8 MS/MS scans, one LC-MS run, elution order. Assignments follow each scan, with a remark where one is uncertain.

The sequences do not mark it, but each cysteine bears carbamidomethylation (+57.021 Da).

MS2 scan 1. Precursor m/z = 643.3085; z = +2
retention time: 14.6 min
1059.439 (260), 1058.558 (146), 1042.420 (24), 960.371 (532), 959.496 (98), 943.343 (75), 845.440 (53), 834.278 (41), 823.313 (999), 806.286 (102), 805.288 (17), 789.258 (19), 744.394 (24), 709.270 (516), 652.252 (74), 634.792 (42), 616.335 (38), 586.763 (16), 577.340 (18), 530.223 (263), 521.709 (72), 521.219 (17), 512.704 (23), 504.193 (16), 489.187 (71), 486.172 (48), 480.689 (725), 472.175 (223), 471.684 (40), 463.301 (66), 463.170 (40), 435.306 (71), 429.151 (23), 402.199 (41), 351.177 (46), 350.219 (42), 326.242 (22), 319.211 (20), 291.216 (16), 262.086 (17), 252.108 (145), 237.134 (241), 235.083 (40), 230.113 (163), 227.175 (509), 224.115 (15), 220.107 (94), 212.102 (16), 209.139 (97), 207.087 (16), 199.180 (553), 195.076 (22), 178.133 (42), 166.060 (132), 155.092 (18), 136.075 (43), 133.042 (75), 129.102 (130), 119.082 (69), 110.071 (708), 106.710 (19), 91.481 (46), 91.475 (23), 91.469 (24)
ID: LIVHNGYCD[-18.0106]GR [very likely, 85%]
Precursor error: -0.7 ppm | From protein: Retinol-binding protein 4 (RBP4, P02753) | Protein positions: 185-195 | Stretches of unproven order: C8-R11
Interpreted peaks:
y4	489.187
y5	652.252
y6	709.270
y7	823.313
y8	960.371
y8++	480.689
y9	1059.439
y9++	530.223
y10++	586.763
b2	227.175
b3	326.242
b4	463.301
b5	577.340
y7-NH3	806.286
y8-NH3	943.343
y8-H2O++	471.684
y8-NH3++	472.175
y9-NH3	1042.420
y9-H2O++	521.219
y9-NH3++	521.709
a2	199.180
a4	435.306
p-NH3++	634.792
internal-VH-CO	209.139
internal-HN-CO	224.115
internal-VH	237.134
internal-HN	252.108
internal-IVH	350.219
internal-VHN	351.177
Imm-H	110.071
Imm-C(cam)	133.042
Imm-Y	136.075

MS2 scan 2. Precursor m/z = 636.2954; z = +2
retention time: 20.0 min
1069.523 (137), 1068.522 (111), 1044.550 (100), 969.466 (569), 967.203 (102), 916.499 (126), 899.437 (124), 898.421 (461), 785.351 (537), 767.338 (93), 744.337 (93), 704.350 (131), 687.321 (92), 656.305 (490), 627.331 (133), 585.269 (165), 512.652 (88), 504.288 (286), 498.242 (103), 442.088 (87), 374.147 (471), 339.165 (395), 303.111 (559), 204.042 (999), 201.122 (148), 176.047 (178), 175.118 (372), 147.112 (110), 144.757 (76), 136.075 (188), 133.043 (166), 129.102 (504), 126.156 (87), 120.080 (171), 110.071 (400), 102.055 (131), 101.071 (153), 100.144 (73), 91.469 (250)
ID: [+43.0058]-CVALEASGEHR [very likely, 90%]
Precursor error: +3.0 ppm | From protein: Endosialin (CD248, Q9HCU0) | Protein positions: 131-141 | Stretches of unproven order: G8-H10
Interpreted peaks:
y1	175.118
y4	498.242
y5	585.269
y6	656.305
y7	785.351
y8	898.421
y9	969.466
y10	1068.522
b1	204.042
b2	303.111
b3	374.147
y7-H2O	767.338
a1	176.047
Imm-E	102.055
Imm-H	110.071
Imm-C(cam)	133.043
y10 isotope	1069.523

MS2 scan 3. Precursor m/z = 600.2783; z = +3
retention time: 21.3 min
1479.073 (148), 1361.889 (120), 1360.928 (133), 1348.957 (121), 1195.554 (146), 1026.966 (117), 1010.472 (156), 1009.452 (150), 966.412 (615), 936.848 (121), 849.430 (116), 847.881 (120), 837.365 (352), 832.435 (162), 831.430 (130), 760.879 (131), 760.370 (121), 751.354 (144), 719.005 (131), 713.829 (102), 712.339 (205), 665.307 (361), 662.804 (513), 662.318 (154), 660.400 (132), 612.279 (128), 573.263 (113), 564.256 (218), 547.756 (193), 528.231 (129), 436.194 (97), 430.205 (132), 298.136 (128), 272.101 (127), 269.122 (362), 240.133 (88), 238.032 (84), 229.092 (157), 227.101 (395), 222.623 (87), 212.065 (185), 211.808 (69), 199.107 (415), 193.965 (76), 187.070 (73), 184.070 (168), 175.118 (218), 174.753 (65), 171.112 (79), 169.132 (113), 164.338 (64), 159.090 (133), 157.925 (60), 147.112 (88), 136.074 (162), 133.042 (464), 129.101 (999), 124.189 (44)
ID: NNFVTEKECLQTCR [near certain, 99%]
Precursor error: -0.4 ppm | From protein: Protein AMBP (AMBP, P02760) | Protein positions: 269-282 | Stretches of unproven order: C9-L10, T12-C13
Interpreted peaks:
y1	175.118
y3	436.194
y4	564.256
y6	837.365
y7	966.412
y8++	547.756
y9++	612.279
y10++	662.804
y11++	712.339
b2	229.092
b2-NH3	212.065
Imm-C(cam)	133.042

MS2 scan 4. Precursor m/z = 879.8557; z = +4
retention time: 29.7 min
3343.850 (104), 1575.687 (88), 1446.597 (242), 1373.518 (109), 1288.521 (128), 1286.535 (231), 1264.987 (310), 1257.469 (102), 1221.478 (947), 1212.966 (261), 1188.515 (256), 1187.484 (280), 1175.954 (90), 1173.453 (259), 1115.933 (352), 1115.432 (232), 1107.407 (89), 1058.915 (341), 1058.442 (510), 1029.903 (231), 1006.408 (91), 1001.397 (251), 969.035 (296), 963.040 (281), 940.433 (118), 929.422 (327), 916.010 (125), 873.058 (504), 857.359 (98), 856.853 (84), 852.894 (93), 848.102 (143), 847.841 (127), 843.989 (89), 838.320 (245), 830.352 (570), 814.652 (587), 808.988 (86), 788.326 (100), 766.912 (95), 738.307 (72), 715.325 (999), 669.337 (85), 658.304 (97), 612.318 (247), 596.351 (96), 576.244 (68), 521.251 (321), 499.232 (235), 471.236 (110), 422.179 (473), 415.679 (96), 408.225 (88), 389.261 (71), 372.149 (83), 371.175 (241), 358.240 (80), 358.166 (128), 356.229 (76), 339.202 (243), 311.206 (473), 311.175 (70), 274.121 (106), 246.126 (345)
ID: AGPLCLGTGCSPDNGGCEHECVEEVDGHVSCR picked at isotope +1 [toss-up, 60%]
Interpreted peaks:
y3	422.179
y4	521.251
y5	658.304
y6	715.325
y6++	358.166
y7	830.352
y7++	415.679
y8	929.422
y12	1446.597
y13++	788.326
y14++	856.853
y16++	1001.397
y17++	1029.903
y21++	1221.478
y21+++	814.652
y22++	1264.987
y24++	1373.518
y24+++	916.010
y27+++	1006.408
b4	339.202
b5	499.232
b6	612.318
b7	669.337
b13	1286.535
b21++	1115.432
y14-H2O++	847.841
y21-NH3++	1212.966
a4	311.206
a5	471.236
internal-LC-CO	246.126
internal-LC	274.121
internal-PLC	371.175
y14++ isotope	857.359
b21++ isotope	1115.933

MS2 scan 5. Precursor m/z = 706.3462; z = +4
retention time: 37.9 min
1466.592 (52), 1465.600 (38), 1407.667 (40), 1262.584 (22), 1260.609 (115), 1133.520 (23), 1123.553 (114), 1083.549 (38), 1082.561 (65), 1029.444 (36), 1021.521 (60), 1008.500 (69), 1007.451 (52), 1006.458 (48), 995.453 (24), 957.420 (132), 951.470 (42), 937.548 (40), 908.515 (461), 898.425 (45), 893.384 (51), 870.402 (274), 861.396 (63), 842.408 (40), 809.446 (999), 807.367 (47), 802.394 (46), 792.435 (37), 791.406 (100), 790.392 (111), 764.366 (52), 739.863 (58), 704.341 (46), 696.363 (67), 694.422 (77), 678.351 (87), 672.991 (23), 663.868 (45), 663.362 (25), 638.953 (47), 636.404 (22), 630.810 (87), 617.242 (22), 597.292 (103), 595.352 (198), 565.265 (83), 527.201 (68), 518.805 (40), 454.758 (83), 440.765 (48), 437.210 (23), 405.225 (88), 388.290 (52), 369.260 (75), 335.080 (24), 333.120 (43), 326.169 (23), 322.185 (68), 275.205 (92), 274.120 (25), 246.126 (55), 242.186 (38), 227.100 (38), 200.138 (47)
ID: LVRPEVDVM[+15.9949]CT[+27.9949]AFHDNEETFLKK [very likely, 85%]
Precursor error: +5.0 ppm | From protein: Albumin (ALB, P02768) | Protein positions: 139-161 | Stretches of unproven order: L1-R3, P4-E5, M9-T11, D15-E17, T19-F20
Interpreted peaks:
y2	275.205
y3	388.290
y5	636.404
y9	1123.553
y10	1260.609
y10++	630.810
y11	1407.667
y11++	704.341
y12++	739.863
y15+++	638.953
y16++	1007.451
b3	369.260
b5	595.352
b6	694.422
b7	809.446
b7++	405.225
b8	908.515
b8++	454.758
b17++	1029.444
internal-PE	227.100
internal-LK	242.186
internal-PEV	326.169

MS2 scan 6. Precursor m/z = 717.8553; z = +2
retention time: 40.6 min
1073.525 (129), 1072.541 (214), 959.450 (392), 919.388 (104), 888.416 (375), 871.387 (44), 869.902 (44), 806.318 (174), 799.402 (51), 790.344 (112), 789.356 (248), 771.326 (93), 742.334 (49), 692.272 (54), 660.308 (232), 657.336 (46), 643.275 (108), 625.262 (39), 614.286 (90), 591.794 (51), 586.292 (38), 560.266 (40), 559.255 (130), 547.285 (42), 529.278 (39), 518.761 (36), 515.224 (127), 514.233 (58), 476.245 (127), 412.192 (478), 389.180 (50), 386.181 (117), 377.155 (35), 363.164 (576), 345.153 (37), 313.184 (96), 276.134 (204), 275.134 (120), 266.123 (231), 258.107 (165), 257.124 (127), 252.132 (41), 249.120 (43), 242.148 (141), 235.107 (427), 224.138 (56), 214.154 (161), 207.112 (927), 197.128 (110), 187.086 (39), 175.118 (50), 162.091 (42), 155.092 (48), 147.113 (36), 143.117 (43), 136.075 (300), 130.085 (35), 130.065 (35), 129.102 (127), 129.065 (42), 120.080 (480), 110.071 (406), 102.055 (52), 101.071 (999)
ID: SFQLAVETFHQQ [near certain, 99%]
Precursor error: +1.5 ppm | From protein: Nidogen-1 (NID1, P14543) | Protein positions: 352-363 | Stretches of unproven order: S1-F2
Interpreted peaks:
y2	275.134
y3	412.192
y4	559.255
y5	660.308
y6	789.356
y7	888.416
y8	959.450
y9	1072.541
b2	235.107
b3	363.164
b4	476.245
b5	547.285
y1-H2O	129.065
y2-H2O	257.124
y2-NH3	258.107
y5-NH3	643.275
y6-H2O	771.326
y7-NH3	871.387
y10-H2O++	591.794
b3-H2O	345.153
b5-H2O	529.278
a2	207.112
internal-QL-CO	214.154
internal-QL	242.148
internal-TF	249.120
internal-HQ	266.123
internal-FQ	276.134
internal-QLA	313.184
internal-TFH	386.181
internal-ETFH	515.224
Imm-Q	101.071
Imm-E	102.055
Imm-H	110.071
Imm-F	120.080

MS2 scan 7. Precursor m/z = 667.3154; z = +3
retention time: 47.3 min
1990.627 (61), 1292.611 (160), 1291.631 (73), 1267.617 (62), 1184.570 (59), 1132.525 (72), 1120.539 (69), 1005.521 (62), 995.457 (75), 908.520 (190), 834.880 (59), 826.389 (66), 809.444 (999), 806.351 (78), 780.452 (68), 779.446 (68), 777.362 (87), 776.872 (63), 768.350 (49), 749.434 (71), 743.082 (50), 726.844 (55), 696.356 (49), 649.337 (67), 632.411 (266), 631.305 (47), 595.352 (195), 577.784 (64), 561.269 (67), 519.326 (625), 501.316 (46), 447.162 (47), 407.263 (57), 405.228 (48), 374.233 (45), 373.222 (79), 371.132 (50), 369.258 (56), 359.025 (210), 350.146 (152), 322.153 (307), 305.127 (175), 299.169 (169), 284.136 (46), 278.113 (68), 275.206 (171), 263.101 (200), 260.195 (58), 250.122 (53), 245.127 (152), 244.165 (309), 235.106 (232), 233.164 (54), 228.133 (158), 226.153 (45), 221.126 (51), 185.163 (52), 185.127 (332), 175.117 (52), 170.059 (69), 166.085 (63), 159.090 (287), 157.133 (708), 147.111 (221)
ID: ALFDFN[+0.9840]GNDEEDLPFKK [likely, 75%] or ALFDFNGN[+0.9840]DEEDLPFKK [long shot, 20%]
The doubt is over which residue is modified.
From protein: Adapter molecule crk (CRK, P46108) | Protein positions: 139-155
Interpreted peaks (best match):
y1	147.111
y2	275.206
y4	519.326
y5	632.411
y8	1005.521
y9	1120.539
y11	1291.631
y13++	777.362
y14++	834.880
b2	185.127
y4-H2O	501.316
y13-H2O++	768.350
a2	157.133
internal-PFK	373.222

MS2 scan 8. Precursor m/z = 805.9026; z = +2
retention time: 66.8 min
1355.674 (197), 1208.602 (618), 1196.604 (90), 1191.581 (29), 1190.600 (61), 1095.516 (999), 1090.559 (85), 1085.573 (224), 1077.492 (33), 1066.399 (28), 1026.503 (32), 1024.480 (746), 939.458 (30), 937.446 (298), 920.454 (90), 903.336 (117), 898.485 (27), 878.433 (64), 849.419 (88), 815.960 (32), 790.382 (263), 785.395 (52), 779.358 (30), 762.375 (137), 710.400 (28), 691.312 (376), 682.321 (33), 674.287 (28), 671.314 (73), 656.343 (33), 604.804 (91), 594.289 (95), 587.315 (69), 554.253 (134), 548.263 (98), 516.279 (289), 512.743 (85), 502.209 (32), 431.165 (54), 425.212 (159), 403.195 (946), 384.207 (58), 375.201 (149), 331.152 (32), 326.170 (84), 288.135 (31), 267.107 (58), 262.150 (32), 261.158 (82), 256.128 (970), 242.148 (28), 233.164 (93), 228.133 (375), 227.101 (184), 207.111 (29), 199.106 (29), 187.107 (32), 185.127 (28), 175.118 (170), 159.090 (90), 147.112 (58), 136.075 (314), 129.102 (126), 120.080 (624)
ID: [+27.9949]-NIFLASFVHEYSR [very likely, 90%]
Precursor error: +1.1 ppm | From protein: Alpha-fetoprotein (AFP, P02771) | Protein positions: 348-360 | Stretches of unproven order: N1-I2
Interpreted peaks:
y1	175.118
y2	262.150
y3	425.212
y4	554.253
y5	691.312
y6	790.382
y7	937.446
y8	1024.480
y8++	512.743
y9	1095.516
y9++	548.263
y10	1208.602
y10++	604.804
y11	1355.674
b2	256.128
b3	403.195
b4	516.279
b5	587.315
y5-NH3	674.287
y10-H2O	1190.600
y10-NH3	1191.581
b6-H2O	656.343
a2	228.133
a3	375.201
internal-LA	185.127
internal-IF-CO	233.164
internal-IF	261.158
internal-HE	267.107
Imm-F	120.080
Imm-Y	136.075

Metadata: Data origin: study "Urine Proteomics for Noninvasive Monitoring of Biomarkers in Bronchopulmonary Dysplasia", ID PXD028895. Sample: Homo sapiens. Feasibility study of urine proteomics in extremely low gestational age newborns at risk for bronchopulmonary dysplasia, using urine collected within 72 hours of birth. About half of the infants later developed bronchopulmonary dysplasia and half served as controls. Recorded for this sample: material: urine; time: within 72 hours of birth; extract: MStern Blotting tryptic digest. Protease used: trypsin. Which instrument and fragmentation? Q Exactive and HCD.